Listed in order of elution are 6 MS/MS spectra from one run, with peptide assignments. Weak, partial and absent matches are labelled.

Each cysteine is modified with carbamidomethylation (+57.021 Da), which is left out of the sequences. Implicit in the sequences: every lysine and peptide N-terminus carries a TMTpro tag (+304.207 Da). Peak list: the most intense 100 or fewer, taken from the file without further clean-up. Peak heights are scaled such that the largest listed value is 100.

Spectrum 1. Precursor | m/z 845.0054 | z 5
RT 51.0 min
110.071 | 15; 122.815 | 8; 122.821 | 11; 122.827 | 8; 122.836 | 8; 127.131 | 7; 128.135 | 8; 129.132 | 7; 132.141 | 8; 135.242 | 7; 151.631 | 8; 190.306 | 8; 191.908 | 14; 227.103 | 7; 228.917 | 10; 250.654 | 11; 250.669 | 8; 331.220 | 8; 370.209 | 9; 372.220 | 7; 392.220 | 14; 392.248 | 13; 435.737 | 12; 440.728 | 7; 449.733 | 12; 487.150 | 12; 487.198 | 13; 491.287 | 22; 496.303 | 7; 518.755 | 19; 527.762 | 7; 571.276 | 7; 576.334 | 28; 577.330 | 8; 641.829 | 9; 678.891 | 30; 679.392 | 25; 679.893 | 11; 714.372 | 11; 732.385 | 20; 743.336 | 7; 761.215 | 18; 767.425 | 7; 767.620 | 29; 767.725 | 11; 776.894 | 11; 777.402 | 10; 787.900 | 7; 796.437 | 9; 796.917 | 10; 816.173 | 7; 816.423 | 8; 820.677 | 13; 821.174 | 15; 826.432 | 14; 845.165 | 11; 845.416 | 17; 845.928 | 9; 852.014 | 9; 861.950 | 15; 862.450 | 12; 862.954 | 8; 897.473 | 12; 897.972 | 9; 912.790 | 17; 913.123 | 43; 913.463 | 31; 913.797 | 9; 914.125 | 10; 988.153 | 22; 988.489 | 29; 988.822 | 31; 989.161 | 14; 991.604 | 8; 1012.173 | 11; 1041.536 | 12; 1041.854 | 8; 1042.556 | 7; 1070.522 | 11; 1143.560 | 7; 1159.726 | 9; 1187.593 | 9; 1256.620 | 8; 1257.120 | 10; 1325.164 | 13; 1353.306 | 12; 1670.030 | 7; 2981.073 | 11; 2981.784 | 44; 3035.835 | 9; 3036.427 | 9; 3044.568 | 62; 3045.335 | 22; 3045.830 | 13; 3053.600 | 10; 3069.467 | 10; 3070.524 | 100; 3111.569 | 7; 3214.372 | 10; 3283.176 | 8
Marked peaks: 110.071 (imm(H)), 127.131 (tag reporter), 128.135 (tag reporter), 129.132 (tag reporter), 132.141 (tag reporter), 331.220 (y2), 392.248 (b1), 576.334 (b3), 641.829 (y13^2), 732.385 (b5-98), 776.894 (y16^2), 777.402 (y16^2 iso1), 826.432 (y17^2), 861.950 (y18^2), 862.450 (y18^2 iso1), 862.954 (y18^2 iso2), 897.473 (y19^2), 897.972 (y19^2 iso1), 912.790 (y27^3), 913.123 (y27^3 iso1), 913.463 (y27^3 iso2), 913.797 (y27^3 iso3), 988.153 (y29^3), 988.489 (y29^3 iso1), 988.822 (y29^3 iso2), 989.161 (y29^3 iso3), 1187.593 (y24^2), 3036.427 (b27)
Putative peptide: SPSSS(ph)PSSSAPEPQHSEHNLAAVAQAPVPEATGGAGDRR (prob. 0.40); alternatively SPSS(ph)SPSSSAPEPQHSEHNLAAVAQAPVPEATGGAGDRR (prob. 0.40)
Same sequence; the site is what is uncertain.
Precursor neutral mass: 4219.991 Da

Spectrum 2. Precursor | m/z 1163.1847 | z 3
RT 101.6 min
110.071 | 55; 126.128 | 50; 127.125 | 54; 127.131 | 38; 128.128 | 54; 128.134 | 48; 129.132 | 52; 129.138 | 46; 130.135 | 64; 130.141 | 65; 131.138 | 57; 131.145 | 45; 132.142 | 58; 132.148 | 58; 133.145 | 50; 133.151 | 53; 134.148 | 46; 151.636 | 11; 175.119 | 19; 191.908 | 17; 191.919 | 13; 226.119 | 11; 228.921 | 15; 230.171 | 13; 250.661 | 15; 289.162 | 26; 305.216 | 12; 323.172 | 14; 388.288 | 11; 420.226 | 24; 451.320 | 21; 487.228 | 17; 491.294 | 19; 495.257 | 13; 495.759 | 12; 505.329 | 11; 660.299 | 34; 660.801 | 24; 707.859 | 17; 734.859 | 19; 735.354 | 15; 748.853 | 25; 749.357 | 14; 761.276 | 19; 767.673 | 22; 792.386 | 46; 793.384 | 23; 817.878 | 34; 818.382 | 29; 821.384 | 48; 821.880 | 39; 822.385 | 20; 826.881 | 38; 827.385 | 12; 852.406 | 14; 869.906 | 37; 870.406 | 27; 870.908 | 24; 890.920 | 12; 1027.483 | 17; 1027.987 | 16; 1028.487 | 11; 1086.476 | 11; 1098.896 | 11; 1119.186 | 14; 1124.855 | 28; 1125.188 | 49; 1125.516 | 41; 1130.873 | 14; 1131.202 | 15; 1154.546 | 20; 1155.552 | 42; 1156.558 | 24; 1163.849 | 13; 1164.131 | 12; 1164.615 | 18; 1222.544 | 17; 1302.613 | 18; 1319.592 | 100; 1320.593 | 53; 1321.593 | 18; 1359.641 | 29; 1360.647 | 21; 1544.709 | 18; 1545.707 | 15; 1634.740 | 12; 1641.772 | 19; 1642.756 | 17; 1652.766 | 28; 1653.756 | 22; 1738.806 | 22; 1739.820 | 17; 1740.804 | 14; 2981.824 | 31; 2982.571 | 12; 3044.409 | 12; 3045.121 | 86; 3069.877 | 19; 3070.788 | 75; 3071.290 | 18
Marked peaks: 110.071 (imm(H)), 126.128 (tag reporter), 127.125 (tag reporter), 127.131 (tag reporter), 128.128 (tag reporter), 128.134 (tag reporter), 129.132 (tag reporter), 129.138 (tag reporter), 130.135 (tag reporter), 130.141 (tag reporter), 131.138 (tag reporter), 131.145 (tag reporter), 132.142 (tag reporter), 132.148 (tag reporter), 133.145 (tag reporter), 133.151 (tag reporter), 134.148 (tag reporter), 175.119 (y1), 289.162 (y2), 305.216 (tag ion), 323.172 (int(PPQ)), 420.226 (int(PPPQ)), 487.228 (y4-18), 505.329 (b2), 748.853 (b11^2), 749.357 (b11^2 iso1), 792.386 (y7), 793.384 (y7 iso1), 826.881 (b13-98^2), 827.385 (b13-98^2 iso1), 1155.552 (b8), 1156.558 (b8 iso1), 1302.613 (b9), 1359.641 (b10), 1360.647 (b10 iso1), 1652.766 (b13-98), 1653.756 (b13-98 iso1)
Putative peptide: SLTEMSSDFGHSS(ph)PPPQPPSMNSLSSENR (prob. 0.70); alternatively SLTEMSSDFGHS(ph)SPPPQPPSMNSLSSENR (prob. 0.15)
Same sequence; the site is what is uncertain.
Precursor neutral mass: 3486.532 Da

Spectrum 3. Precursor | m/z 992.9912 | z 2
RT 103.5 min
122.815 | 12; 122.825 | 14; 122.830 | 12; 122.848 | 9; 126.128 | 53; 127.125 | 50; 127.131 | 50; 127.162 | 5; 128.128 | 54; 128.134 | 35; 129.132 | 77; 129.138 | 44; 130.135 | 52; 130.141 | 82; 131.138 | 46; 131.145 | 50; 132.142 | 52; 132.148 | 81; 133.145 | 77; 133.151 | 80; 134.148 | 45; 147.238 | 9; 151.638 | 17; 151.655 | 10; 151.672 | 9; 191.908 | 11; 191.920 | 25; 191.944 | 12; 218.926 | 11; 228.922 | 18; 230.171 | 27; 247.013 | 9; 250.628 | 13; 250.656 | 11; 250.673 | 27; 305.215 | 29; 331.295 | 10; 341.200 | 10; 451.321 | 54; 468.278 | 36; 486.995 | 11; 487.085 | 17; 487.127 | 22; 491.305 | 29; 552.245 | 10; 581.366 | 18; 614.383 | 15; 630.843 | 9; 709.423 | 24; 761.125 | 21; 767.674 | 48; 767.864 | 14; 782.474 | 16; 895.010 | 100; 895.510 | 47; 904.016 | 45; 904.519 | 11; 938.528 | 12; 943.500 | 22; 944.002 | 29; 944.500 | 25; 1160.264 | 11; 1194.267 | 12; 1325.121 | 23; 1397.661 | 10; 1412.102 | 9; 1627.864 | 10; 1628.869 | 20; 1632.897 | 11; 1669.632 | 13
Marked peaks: 126.128 (tag reporter), 127.125 (tag reporter), 127.131 (tag reporter), 128.128 (tag reporter), 128.134 (tag reporter), 129.132 (tag reporter), 129.138 (tag reporter), 130.135 (tag reporter), 130.141 (tag reporter), 131.138 (tag reporter), 131.145 (tag reporter), 132.142 (tag reporter), 132.148 (tag reporter), 133.145 (tag reporter), 133.151 (tag reporter), 134.148 (tag reporter), 305.215 (tag ion), 451.321 (y1), 468.278 (b1), 581.366 (b2), 614.383 (y2), 709.423 (b3), 782.474 (y4-98), 938.528 (b5), 944.002 (p-98^2), 944.500 (p-98^2 iso1)
Putative peptide: YLQTQS(ph)S(ph)VYK (prob. 0.90); alternatively YLQT(ph)QSS(ph)VYK (prob. 0.05)
Same sequence; the site is what is uncertain.
Intensity explained: 60%; Precursor neutral mass: 1983.968 Da

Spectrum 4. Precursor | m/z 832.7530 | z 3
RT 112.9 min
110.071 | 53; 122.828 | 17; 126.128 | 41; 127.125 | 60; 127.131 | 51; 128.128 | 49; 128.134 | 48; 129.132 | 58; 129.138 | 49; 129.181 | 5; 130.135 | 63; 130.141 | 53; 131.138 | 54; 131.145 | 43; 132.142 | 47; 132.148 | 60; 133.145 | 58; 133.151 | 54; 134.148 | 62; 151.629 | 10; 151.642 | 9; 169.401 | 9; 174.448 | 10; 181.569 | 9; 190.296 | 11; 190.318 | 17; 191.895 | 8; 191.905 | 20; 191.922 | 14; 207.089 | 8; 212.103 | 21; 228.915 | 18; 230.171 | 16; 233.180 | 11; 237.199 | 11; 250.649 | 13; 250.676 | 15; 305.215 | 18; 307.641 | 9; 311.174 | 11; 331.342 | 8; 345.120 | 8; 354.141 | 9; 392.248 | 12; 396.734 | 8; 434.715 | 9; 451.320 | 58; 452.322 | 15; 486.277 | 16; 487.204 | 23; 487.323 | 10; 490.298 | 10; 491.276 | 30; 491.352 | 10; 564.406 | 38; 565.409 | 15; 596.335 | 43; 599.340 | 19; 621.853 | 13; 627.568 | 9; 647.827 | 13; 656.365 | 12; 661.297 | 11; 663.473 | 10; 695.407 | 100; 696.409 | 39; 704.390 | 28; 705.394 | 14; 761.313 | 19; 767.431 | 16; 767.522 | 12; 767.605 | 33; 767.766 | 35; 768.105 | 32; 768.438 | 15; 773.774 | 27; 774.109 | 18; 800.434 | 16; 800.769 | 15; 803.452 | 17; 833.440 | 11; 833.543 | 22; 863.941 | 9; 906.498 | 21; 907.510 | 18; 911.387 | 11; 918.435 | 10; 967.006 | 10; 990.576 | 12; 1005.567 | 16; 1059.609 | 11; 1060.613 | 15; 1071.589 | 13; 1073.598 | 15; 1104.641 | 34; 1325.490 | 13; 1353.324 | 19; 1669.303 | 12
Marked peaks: 110.071 (imm(H)), 126.128 (tag reporter), 127.125 (tag reporter), 127.131 (tag reporter), 128.128 (tag reporter), 128.134 (tag reporter), 129.132 (tag reporter), 129.138 (tag reporter), 130.135 (tag reporter), 130.141 (tag reporter), 131.138 (tag reporter), 131.145 (tag reporter), 132.142 (tag reporter), 132.148 (tag reporter), 133.145 (tag reporter), 133.151 (tag reporter), 134.148 (tag reporter), 305.215 (tag ion), 311.174 (int(VPN)), 392.248 (b1), 451.320 (y1), 452.322 (y1 iso1), 564.406 (y2), 565.409 (y2 iso1), 596.335 (b3), 647.827 (y8-98^2), 663.473 (y3), 695.407 (b4), 696.409 (b4 iso1), 906.498 (b6), 907.510 (b6 iso1), 990.576 (y6-98), 1005.567 (b7), 1104.641 (b8)
Putative peptide: SGFVPNVVHS(ph)S(ph)EEVIK (prob. 0.99)
Intensity explained: 60%; Precursor neutral mass: 2495.237 Da

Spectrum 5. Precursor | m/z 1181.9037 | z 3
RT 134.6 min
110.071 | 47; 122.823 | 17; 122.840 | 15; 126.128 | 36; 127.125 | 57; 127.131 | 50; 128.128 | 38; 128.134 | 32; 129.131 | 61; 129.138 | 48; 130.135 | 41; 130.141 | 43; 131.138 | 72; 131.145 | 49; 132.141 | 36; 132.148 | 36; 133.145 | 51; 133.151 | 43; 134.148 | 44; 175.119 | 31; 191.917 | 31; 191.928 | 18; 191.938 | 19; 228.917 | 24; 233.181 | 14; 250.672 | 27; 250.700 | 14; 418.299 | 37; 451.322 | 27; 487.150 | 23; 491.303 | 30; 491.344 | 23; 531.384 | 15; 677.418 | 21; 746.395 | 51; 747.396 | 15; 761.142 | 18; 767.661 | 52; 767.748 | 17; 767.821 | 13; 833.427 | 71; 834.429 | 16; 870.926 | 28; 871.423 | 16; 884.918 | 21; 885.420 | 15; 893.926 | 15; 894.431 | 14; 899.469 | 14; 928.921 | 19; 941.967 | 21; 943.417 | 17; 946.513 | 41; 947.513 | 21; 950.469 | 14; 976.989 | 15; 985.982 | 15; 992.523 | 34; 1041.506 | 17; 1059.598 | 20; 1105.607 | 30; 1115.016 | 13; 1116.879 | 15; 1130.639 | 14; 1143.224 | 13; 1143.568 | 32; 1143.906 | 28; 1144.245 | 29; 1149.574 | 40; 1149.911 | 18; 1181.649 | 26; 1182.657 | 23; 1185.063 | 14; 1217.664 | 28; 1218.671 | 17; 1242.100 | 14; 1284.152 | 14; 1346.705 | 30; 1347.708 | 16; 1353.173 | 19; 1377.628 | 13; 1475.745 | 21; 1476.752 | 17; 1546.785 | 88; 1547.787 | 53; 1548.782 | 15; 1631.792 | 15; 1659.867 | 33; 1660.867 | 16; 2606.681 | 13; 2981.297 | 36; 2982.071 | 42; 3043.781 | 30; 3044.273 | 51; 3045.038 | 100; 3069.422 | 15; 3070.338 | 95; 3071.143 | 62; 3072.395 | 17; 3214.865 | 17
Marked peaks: 110.071 (imm(H)), 126.128 (tag reporter), 127.125 (tag reporter), 127.131 (tag reporter), 128.128 (tag reporter), 128.134 (tag reporter), 129.131 (tag reporter), 129.138 (tag reporter), 130.135 (tag reporter), 130.141 (tag reporter), 131.138 (tag reporter), 131.145 (tag reporter), 132.141 (tag reporter), 132.148 (tag reporter), 133.145 (tag reporter), 133.151 (tag reporter), 134.148 (tag reporter), 175.119 (y1), 418.299 (b1), 531.384 (b2), 746.395 (y6), 747.396 (y6 iso1), 833.427 (y7), 834.429 (y7 iso1), 893.926 (b15-98^2), 894.431 (b15-98^2 iso1), 946.513 (y8), 947.513 (y8 iso1), 950.469 (b16-98^2), 985.982 (b17-98^2), 992.523 (b7), 1059.598 (y9), 1105.607 (b8), 1115.016 (b19-98^2), 1130.639 (y10), 1217.664 (y11), 1218.671 (y11 iso1), 1346.705 (y12), 1347.708 (y12 iso1), 1475.745 (y13), 1476.752 (y13 iso1), 1546.785 (y14), 1547.787 (y14 iso1), 1548.782 (y14 iso2), 1659.867 (y15), 1660.867 (y15 iso1)
Putative peptide: LLGSSDDLS(ph)SDSEGHIAEESALLSPQQAFR (prob. 0.35); alternatively LLGSSDDLSS(ph)DSEGHIAEESALLSPQQAFR (prob. 0.35); alternatively LLGSSDDLSSDS(ph)EGHIAEESALLSPQQAFR (prob. 0.25)
Same sequence; the site is what is uncertain.
Precursor neutral mass: 3542.689 Da

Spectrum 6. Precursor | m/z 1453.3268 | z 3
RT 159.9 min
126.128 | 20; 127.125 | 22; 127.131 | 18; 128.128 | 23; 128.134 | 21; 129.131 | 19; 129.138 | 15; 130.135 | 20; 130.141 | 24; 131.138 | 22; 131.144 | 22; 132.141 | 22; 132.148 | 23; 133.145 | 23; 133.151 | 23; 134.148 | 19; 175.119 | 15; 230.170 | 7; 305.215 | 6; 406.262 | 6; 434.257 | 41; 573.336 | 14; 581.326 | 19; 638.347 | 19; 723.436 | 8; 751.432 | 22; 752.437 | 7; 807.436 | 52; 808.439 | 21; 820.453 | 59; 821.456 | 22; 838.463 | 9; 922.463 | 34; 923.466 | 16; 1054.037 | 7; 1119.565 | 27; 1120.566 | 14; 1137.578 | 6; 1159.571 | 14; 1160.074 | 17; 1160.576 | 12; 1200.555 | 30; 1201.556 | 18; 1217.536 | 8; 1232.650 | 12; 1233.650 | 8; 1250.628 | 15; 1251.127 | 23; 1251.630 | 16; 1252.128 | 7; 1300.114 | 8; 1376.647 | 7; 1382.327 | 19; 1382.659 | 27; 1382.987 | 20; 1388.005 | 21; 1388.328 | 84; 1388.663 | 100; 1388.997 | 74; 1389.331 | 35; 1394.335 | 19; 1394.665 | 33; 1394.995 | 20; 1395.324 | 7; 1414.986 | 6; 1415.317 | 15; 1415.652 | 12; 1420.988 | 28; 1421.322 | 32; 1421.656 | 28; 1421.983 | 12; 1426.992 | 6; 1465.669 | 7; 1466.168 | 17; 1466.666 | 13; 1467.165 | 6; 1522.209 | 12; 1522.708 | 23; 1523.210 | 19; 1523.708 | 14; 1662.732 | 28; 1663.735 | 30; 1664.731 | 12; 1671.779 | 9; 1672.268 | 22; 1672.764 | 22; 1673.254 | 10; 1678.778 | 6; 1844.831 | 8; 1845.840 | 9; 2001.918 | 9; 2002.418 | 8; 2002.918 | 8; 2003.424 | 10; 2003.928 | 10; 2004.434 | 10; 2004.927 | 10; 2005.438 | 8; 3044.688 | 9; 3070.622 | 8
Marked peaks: 126.128 (tag reporter), 127.125 (tag reporter), 127.131 (tag reporter), 128.128 (tag reporter), 128.134 (tag reporter), 129.131 (tag reporter), 129.138 (tag reporter), 130.135 (tag reporter), 130.141 (tag reporter), 131.138 (tag reporter), 131.144 (tag reporter), 132.141 (tag reporter), 132.148 (tag reporter), 133.145 (tag reporter), 133.151 (tag reporter), 134.148 (tag reporter), 175.119 (y1), 305.215 (tag ion), 406.262 (a1), 434.257 (b1), 573.336 (y5), 581.326 (b2), 638.347 (b3), 723.436 (a4), 751.432 (b4), 752.437 (b4 iso1), 807.436 (y7), 808.439 (y7 iso1), 820.453 (b5-18), 821.456 (b5-18 iso1), 838.463 (b5), 922.463 (y8), 923.466 (y8 iso1), 1119.565 (b8-98), 1120.566 (b8-98 iso1), 1159.571 (b20-98^2), 1160.074 (b20-98^2 iso1), 1160.576 (b20-98^2 iso2), 1200.555 (y10), 1201.556 (y10 iso1), 1217.536 (b8), 1232.650 (b9-98), 1233.650 (b9-98 iso1), 1465.669 (y27-98^2), 1466.168 (y27-98^2 iso1), 1466.666 (y27-98^2 iso2), 1467.165 (y27-98^2 iso3), 1522.209 (y28-98^2), 1522.708 (y28-98^2 iso1), 1523.210 (y28-98^2 iso2), 1523.708 (y28-98^2 iso3), 1662.732 (y14), 1663.735 (y14 iso1), 1664.731 (y14 iso2), 1844.831 (y16-98), 1845.840 (y16-98 iso1)
Putative peptide: EFGISPS(ph)DIPFSQGGGSRPDLS(ph)PSYDYDDFSPSITR (prob. 0.55); alternatively EFGIS(ph)PSDIPFSQGGGSRPDLS(ph)PSYDYDDFSPSITR (prob. 0.30)
Same sequence; the site is what is uncertain.
Precursor neutral mass: 4356.959 Da

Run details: Sampled organism(s): Mus musculus. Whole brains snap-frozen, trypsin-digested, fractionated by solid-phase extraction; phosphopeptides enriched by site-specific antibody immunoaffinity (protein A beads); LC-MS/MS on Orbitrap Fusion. The sample: material: whole brain; time: postnatal day 21; extract: phosphopeptide immunoaffinity enrichment. Proteins were cut into peptides with trypsin. Instrument: Orbitrap Fusion; fragmentation: HCD.